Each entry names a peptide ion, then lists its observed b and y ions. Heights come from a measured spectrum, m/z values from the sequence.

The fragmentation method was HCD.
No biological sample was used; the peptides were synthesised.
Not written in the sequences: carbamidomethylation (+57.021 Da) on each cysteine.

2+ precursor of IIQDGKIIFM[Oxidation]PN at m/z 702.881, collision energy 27
```text
m/z:133.0608 y:20 label:y1
m/z:227.1754 y:14 label:b2
m/z:230.1135 y:100 label:y2
m/z:355.2340 y:4 label:b3
m/z:377.1489 y:7 label:y3
m/z:470.2609 y:5 label:b4
m/z:524.2173 y:3 label:y4
m/z:589.7974 y:5 label:y10++
m/z:646.3394 y:2 label:y11++
m/z:655.3774 y:5 label:b6
m/z:768.4614 y:5 label:b7
m/z:881.5455 y:6 label:b8
m/z:935.5019 y:4 label:y8
m/z:1028.6139 y:3 label:b9
m/z:1050.5288 y:10 label:y9
m/z:1175.6493 y:17 label:b10
m/z:1178.5874 y:10 label:y10
```

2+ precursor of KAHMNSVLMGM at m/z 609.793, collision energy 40
```text
m/z:150.0583 y:100 label:y1
m/z:200.1394 y:7 label:b2
m/z:207.0798 y:98 label:y2
m/z:291.6445 y:3 label:b5++
m/z:335.1605 y:21 label:b6++
m/z:337.1983 y:19 label:b3
m/z:338.1203 y:16 label:y3
m/z:384.6947 y:14 label:b7++
m/z:441.2367 y:6 label:b8++
m/z:468.2387 y:16 label:b4
m/z:582.2817 y:11 label:b5
m/z:669.3137 y:29 label:b6
m/z:751.3477 y:16 label:y7
m/z:768.3821 y:46 label:b7
m/z:881.4662 y:27 label:b8
m/z:1012.5067 y:2 label:b9
```

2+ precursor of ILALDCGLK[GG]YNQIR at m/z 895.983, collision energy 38
```text
m/z:175.1190 y:35 label:y1
m/z:227.1754 y:100 label:b2
m/z:288.2030 y:12 label:y2
m/z:298.2125 y:45 label:b3
m/z:416.2616 y:12 label:y3
m/z:530.3045 y:32 label:y4
m/z:633.3246 y:4 label:y9++
m/z:693.3679 y:56 label:y5
m/z:935.5057 y:53 label:y6
m/z:1048.5898 y:17 label:y7
m/z:1105.6113 y:52 label:y8
m/z:1265.6420 y:56 label:y9
m/z:1380.6688 y:48 label:y10
m/z:1493.7529 y:14 label:y11
m/z:1564.7900 y:16 label:y12
```

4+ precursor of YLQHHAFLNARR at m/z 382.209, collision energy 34
```text
m/z:175.1190 y:44 label:y1
m/z:315.1957 y:10 label:y5++
m/z:328.8544 y:14 label:y8+++
m/z:374.5407 y:24 label:y9+++
m/z:388.7299 y:26 label:y6++
m/z:424.2485 y:80 label:y7++
m/z:454.9216 y:6 label:y11+++
m/z:492.7780 y:100 label:y8++
m/z:516.3001 y:4 label:y4
m/z:561.3074 y:34 label:y9++
m/z:625.3367 y:4 label:y10++
m/z:629.3842 y:4 label:y5
m/z:776.4526 y:4 label:y6
m/z:847.4897 y:7 label:y7
```

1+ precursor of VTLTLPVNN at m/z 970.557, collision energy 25
```text
m/z:247.1037 y:7 label:y2
m/z:314.2074 y:1 label:b3
m/z:415.2551 y:5 label:b4
m/z:443.2249 y:100 label:y4
m/z:528.3392 y:7 label:b5
m/z:556.3090 y:8 label:y5
m/z:625.3920 y:1 label:b6
m/z:657.3566 y:2 label:y6
m/z:724.4603 y:2 label:b7
m/z:770.4407 y:2 label:y7
m/z:838.5033 y:2 label:b8
```

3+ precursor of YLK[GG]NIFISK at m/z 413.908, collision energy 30
```text
m/z:147.1128 y:27 label:y1
m/z:234.1448 y:100 label:y2
m/z:247.6523 y:4 label:y4++
m/z:277.1547 y:14 label:b2
m/z:347.2289 y:50 label:y3
m/z:494.2973 y:60 label:y4
m/z:519.2925 y:12 label:b3
m/z:607.3813 y:7 label:y5
m/z:633.3355 y:16 label:b4
m/z:721.4243 y:10 label:y6
m/z:746.4196 y:8 label:b5
m/z:893.4880 y:3 label:b6
```

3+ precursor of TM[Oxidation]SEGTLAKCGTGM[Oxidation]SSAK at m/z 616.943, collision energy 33
```text
m/z:147.1128 y:20 label:y1
m/z:218.1499 y:14 label:y2
m/z:249.0903 y:45 label:b2
m/z:305.1819 y:11 label:y3
m/z:336.1224 y:9 label:b3
m/z:349.1629 y:3 label:y7++
m/z:392.2140 y:12 label:y4
m/z:457.6890 y:8 label:y9++
m/z:521.7365 y:21 label:y10++
m/z:539.2494 y:5 label:y5
m/z:557.2550 y:14 label:y11++
m/z:596.2708 y:16 label:y6
m/z:613.7970 y:11 label:y12++
m/z:664.3209 y:12 label:y13++
m/z:692.8316 y:41 label:y14++
m/z:697.3185 y:10 label:y7
m/z:736.3182 y:4 label:b7
m/z:754.3400 y:44 label:y8
m/z:757.3529 y:19 label:y15++
m/z:800.8689 y:100 label:y16++
m/z:807.3553 y:3 label:b8
m/z:874.3866 y:11 label:y17++
m/z:914.3706 y:63 label:y9
m/z:1042.4656 y:21 label:y10
m/z:1113.5027 y:20 label:y11
m/z:1226.5868 y:5 label:y12
```

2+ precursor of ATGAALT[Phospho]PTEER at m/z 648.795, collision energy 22
```text
m/z:173.0921 y:14 label:b2
m/z:175.1190 y:7 label:y1
m/z:230.1135 y:10 label:b3
m/z:301.1506 y:43 label:b4
m/z:304.1616 y:16 label:y2
m/z:372.1878 y:41 label:b5
m/z:433.2041 y:6 label:y3
m/z:463.2050 y:6 label:y7++
m/z:485.2718 y:35 label:b6
m/z:498.7235 y:20 label:y8++
m/z:534.2518 y:15 label:y4
m/z:562.7528 y:59 label:y10++
m/z:613.2767 y:25 label:y11++
m/z:631.3046 y:100 label:y5
m/z:666.2858 y:12 label:b7
m/z:812.3186 y:73 label:y6
m/z:925.4026 y:80 label:y7
m/z:993.4289 y:4 label:b10
m/z:996.4398 y:82 label:y8
m/z:1067.4769 y:6 label:y9
m/z:1124.4983 y:28 label:y10
```

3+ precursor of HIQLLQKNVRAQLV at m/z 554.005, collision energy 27
```text
m/z:118.0863 y:45 label:y1
m/z:231.1703 y:33 label:y2
m/z:246.6501 y:3 label:b4++
m/z:251.1503 y:64 label:b2
m/z:303.1921 y:16 label:b5++
m/z:367.2214 y:5 label:b6++
m/z:379.2088 y:18 label:b3
m/z:400.2429 y:3 label:y7++
m/z:431.2689 y:3 label:b7++
m/z:464.2903 y:29 label:y8++
m/z:488.2903 y:17 label:b8++
m/z:492.2929 y:71 label:b4
m/z:528.3196 y:12 label:y9++
m/z:537.8246 y:8 label:b9++
m/z:584.8617 y:7 label:y10++
m/z:586.3671 y:21 label:y5
m/z:605.3770 y:58 label:b5
m/z:615.8751 y:11 label:b10++
m/z:641.4037 y:11 label:y11++
m/z:651.3937 y:8 label:b11++
m/z:685.4355 y:26 label:y6
m/z:705.4330 y:86 label:y12++
m/z:715.4230 y:100 label:b12++
m/z:733.4355 y:43 label:b6
m/z:761.9750 y:66 label:y13++
m/z:771.9650 y:68 label:b13++
m/z:799.4785 y:72 label:y7
m/z:861.5305 y:5 label:b7
m/z:927.5734 y:29 label:y8
m/z:1055.6320 y:9 label:y9
```

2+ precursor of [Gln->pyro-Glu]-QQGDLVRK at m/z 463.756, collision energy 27
```text
m/z:147.1128 y:24 label:y1
m/z:240.0979 y:85 label:b2
m/z:258.1868 y:13 label:y4++
m/z:297.1194 y:31 label:b3
m/z:303.2139 y:63 label:y2
m/z:315.7003 y:6 label:y5++
m/z:344.2110 y:63 label:y6++
m/z:390.7036 y:2 label:b7++
m/z:402.2823 y:63 label:y3
m/z:408.2403 y:5 label:y7++
m/z:412.1463 y:87 label:b4
m/z:515.3664 y:100 label:y4
m/z:525.2303 y:18 label:b5
m/z:624.2988 y:3 label:b6
m/z:630.3933 y:18 label:y5
m/z:687.4148 y:76 label:y6
m/z:780.3999 y:27 label:b7
```

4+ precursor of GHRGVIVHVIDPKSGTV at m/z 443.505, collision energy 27
```text
m/z:110.0706 y:19 label:H immonium
m/z:118.0863 y:15 label:y1
m/z:176.0980 y:1 label:b3++
m/z:195.0876 y:2 label:b2
m/z:219.1339 y:3 label:y2
m/z:254.1430 y:5 label:b5++
m/z:286.1682 y:16 label:b8+++
m/z:294.6712 y:9 label:y6++
m/z:310.6850 y:3 label:b6++
m/z:319.1910 y:7 label:b9+++
m/z:356.8857 y:3 label:b10+++
m/z:360.2192 y:9 label:b7++
m/z:395.2280 y:32 label:b11+++
m/z:428.7487 y:100 label:b8++
m/z:478.2829 y:38 label:b9++
m/z:491.2824 y:4 label:y5
m/z:499.2879 y:2 label:b14+++
m/z:507.2786 y:3 label:b5
m/z:518.2950 y:3 label:b15+++
m/z:526.3105 y:3 label:y15+++
m/z:534.8249 y:5 label:b10++
m/z:551.9777 y:8 label:b16+++
m/z:588.3351 y:50 label:y6
m/z:592.3384 y:46 label:b11++
m/z:620.3627 y:5 label:b6
m/z:640.8647 y:2 label:b12++
m/z:703.3621 y:11 label:y7
m/z:704.9122 y:2 label:b13++
m/z:719.4311 y:22 label:b7
m/z:816.4462 y:6 label:y8
m/z:856.4901 y:2 label:b8
m/z:1183.6694 y:1 label:b11
```

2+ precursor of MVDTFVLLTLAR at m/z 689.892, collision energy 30
```text
m/z:231.1162 y:47 label:b2
m/z:346.1431 y:38 label:b3
m/z:447.1908 y:22 label:b4
m/z:460.2878 y:51 label:y4
m/z:573.3719 y:52 label:y5
m/z:594.2592 y:14 label:b5
m/z:686.4559 y:96 label:y6
m/z:693.3276 y:9 label:b6
m/z:785.5244 y:90 label:y7
m/z:806.4117 y:6 label:b7
m/z:919.4957 y:4 label:b8
m/z:932.5928 y:55 label:y8
m/z:1033.6405 y:30 label:y9
m/z:1148.6674 y:100 label:y10
m/z:1247.7358 y:11 label:y11
```

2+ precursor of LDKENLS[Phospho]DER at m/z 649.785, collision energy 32
```text
m/z:175.1190 y:31 label:y1
m/z:229.1183 y:12 label:b2
m/z:304.1616 y:100 label:y2
m/z:357.2133 y:10 label:b3
m/z:419.1885 y:9 label:y3
m/z:486.2558 y:23 label:b4
m/z:535.7293 y:25 label:y8++
m/z:593.2428 y:9 label:y9++
m/z:942.3564 y:6 label:y7
```

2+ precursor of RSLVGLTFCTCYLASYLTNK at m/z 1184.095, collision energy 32
```text
m/z:147.1128 y:16 label:y1
m/z:261.1557 y:100 label:y2
m/z:362.2034 y:94 label:y3
m/z:456.2929 y:36 label:b4
m/z:475.2875 y:48 label:y4
m/z:626.3984 y:37 label:b6
m/z:638.3508 y:45 label:y5
m/z:725.3828 y:58 label:y6
m/z:727.4461 y:39 label:b7
m/z:729.8470 y:54 label:b12++
m/z:786.3891 y:22 label:b13++
m/z:796.4199 y:38 label:y7
m/z:865.4236 y:14 label:b15++
m/z:874.5145 y:31 label:b8
m/z:1034.5452 y:20 label:b9
m/z:1135.5929 y:28 label:b10
m/z:1295.6235 y:44 label:b11
m/z:1458.6868 y:65 label:b12
m/z:1571.7709 y:43 label:b13
m/z:1642.8080 y:43 label:b14
m/z:1729.8400 y:24 label:b15
```